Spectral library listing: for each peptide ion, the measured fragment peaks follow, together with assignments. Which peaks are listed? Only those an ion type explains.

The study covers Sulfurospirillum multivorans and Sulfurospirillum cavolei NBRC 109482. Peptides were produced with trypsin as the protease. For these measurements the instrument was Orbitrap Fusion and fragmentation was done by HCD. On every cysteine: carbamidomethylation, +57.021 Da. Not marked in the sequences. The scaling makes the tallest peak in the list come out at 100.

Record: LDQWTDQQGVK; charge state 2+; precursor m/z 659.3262
101.071 [11][Q immonium] 129.102 [16][y1-H2O]
130.086 [10][y1-NH3] 147.113 [23][y1]
159.092 [6][W immonium] 201.123 [17][a2]
229.118 [23][b2] 244.093 [16][int. DQ]
246.181 [3][y2] 287.150 [6][int. QW-CO]
303.203 [18][y3] 315.145 [3][int. QW]
329.182 [5][a3] 357.177 [36][b3]
388.201 [3][y7^2] 413.250 [4][y4-H2O]
414.235 [6][y4-NH3] 430.172 [3][int. DQW]
431.261 [10][y4] 515.262 [4][a4]
531.221 [3][int. DQWT] 536.265 [37][y9-H2O^2]
542.293 [9][y5-NH3] 543.257 [8][b4]
559.320 [19][y5] 657.321 [3][y6-NH3]
674.347 [36][y6] 757.384 [4][y7-H2O]
758.367 [5][y7-NH3] 775.395 [100][y7]
943.465 [5][y8-H2O] 944.447 [4][y8-NH3]
961.474 [77][y8] 1072.507 [18][y9-NH3]
1089.532 [9][y9] 1187.534 [3][y10-NH3]
1204.560 [14][y10]
Match confidence: secure

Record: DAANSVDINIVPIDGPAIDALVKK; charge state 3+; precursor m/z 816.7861
129.102 [15][y1-H2O] 147.113 [8][y1]
159.076 [24][a2] 183.149 [13][int. PI-CO]
186.087 [7][int. AN] 187.071 [45][b2]
200.139 [13][int. IN-CO] 201.123 [5][int. DI-CO]
202.082 [6][int. NS] 211.144 [7][int. PI]
228.134 [18][int. IN] 229.118 [7][int. DI]
258.108 [15][b3] 275.208 [6][y2]
326.171 [10][int. PID] 327.203 [9][int. NIV]
341.218 [6][int. INI] 343.161 [20][int. DIN]
372.151 [8][b4] 383.192 [5][int. PIDG]
416.178 [4][int. NSVD] 441.173 [8][b5-H2O]
442.230 [5][int. VDIN] 456.246 [20][int. DINI]
459.184 [9][b5] 540.243 [5][b6-H2O]
555.314 [13][y11-NH3^2] 558.398 [8][y5]
563.827 [5][y11^2] 668.896 [48][y13^2]
673.280 [6][b7] 673.425 [6][y6]
718.431 [12][y14^2] 882.396 [5][b9-H2O]
883.380 [6][b9-NH3] 900.407 [8][b9]
954.600 [7][y9] 995.482 [4][b10-H2O]
996.464 [5][b10-NH3] 1011.621 [24][y10]
1013.491 [8][b10] 1126.648 [17][y11]
1239.736 [5][y12] 1318.773 [5][y13-H2O]
1336.785 [100][y13] 1435.855 [11][y14]
Match confidence: secure

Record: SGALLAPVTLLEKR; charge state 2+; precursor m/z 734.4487
157.134 [4][int. AL-CO] 173.128 [3][int. VT-CO]
175.119 [10][y1] 185.128 [3][int. AL]
187.144 [6][int. TL-CO] 197.129 [3][int. PV]
201.123 [4][int. VT] 215.139 [5][int. TL]
216.098 [27][b3] 242.150 [3][int. GAL]
243.134 [3][int. LE] 298.212 [2][int. ALL]
301.187 [10][a4] 303.214 [6][y2]
311.171 [5][b4-H2O] 329.182 [23][b4]
414.271 [7][a5] 424.255 [4][b5-H2O]
442.266 [12][b5] 478.301 [8][y8^2]
485.309 [7][a6] 495.293 [7][b6-H2O]
513.304 [8][b6] 513.819 [7][y9^2]
759.473 [5][y6] 938.569 [3][y8-NH3]
955.594 [100][y8] 1026.631 [48][y9]
1139.716 [20][y10]
Match confidence: secure

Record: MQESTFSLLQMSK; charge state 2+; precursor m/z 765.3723
104.053 [21][M immonium] 120.081 [8][F immonium]
129.102 [12][y1-H2O] 130.086 [6][y1-NH3]
147.113 [13][y1] 201.124 [5][int. SL]
230.114 [5][int. QE-CO] 232.112 [6][a2]
234.145 [19][y2] 242.150 [7][int. LQ]
243.080 [35][b2-NH3] 258.109 [19][int. QE]
260.106 [100][b2] 345.141 [4][int. QES]
365.186 [25][y3] 372.123 [8][b3-NH3]
389.149 [34][b3] 442.267 [9][int. SLLQ]
475.234 [10][y4-H2O] 476.182 [5][b4]
476.218 [17][y4-NH3] 493.245 [33][y4]
606.329 [35][y5] 690.846 [16][y12-H2O^2]
719.413 [18][y6] 806.446 [48][y7]
953.514 [42][y8] 1054.562 [28][y9]
1141.594 [54][y10] 1252.627 [14][y11-H2O]
1270.637 [75][y11] 1381.670 [10][y12-NH3]
Match confidence: secure

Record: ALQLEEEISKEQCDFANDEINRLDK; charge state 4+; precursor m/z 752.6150
129.102 [22][y1-H2O] 130.086 [11][y1-NH3]
147.113 [23][y1] 157.134 [100][a2]
185.129 [47][b2] 214.155 [20][int. LQ-CO]
215.139 [73][int. LE-CO] 225.123 [25][int. LE-H2O]
241.082 [13][int. EE-H2O] 242.150 [22][int. LQ]
243.134 [29][int. LE] 259.092 [23][int. EE]
313.187 [47][b3] 388.135 [10][int. EEE]
501.219 [10][int. LEEE] 558.786 [11][y9^2]
645.369 [14][y5] 667.839 [21][y11^2]
694.658 [20][y17^3] 732.352 [14][y18^3]
758.453 [12][y6] 775.367 [12][y19^3]
805.369 [13][y13^2] 818.381 [23][y20^3]
861.395 [33][y21^3] 899.090 [40][y22^3]
933.920 [17][y15^2] 997.967 [12][y16^2]
1002.523 [12][y8] 1041.483 [41][y17^2]
1098.025 [16][y18^2] 1116.566 [19][y9]
1187.603 [10][y10] 1227.068 [12][y20^2]
Match confidence: secure